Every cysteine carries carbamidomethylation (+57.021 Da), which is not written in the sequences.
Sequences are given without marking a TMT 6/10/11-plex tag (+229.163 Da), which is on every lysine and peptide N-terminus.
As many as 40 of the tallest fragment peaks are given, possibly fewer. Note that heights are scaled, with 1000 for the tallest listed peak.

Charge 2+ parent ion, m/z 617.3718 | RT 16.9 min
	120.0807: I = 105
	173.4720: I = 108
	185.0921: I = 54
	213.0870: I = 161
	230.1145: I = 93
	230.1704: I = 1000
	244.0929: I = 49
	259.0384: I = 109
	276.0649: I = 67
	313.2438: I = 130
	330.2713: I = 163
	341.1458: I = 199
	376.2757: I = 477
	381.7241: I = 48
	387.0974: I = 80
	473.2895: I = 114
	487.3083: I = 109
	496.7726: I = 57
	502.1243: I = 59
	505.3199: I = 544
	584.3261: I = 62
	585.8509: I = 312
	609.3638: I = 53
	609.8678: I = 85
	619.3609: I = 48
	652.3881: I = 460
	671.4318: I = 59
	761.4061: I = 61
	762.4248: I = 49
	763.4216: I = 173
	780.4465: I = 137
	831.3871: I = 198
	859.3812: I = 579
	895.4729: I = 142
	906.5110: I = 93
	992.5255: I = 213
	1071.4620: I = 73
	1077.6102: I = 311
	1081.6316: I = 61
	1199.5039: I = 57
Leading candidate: VGQSWAK - 60%
Observed mass: 1232.729 Da
What each peak is: {"230.17": "intact tag", "376.28": "y1", "584.33": "b4-NH3"}

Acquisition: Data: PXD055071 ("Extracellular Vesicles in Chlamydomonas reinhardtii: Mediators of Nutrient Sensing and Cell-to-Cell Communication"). Sample organism: Chlamydomonas reinhardtii. Sample conditions: material: extracellular vesicles from culture medium. Proteins were proteolysed with trypsin. Fragmentation by HCD; spectra measured on Orbitrap Fusion.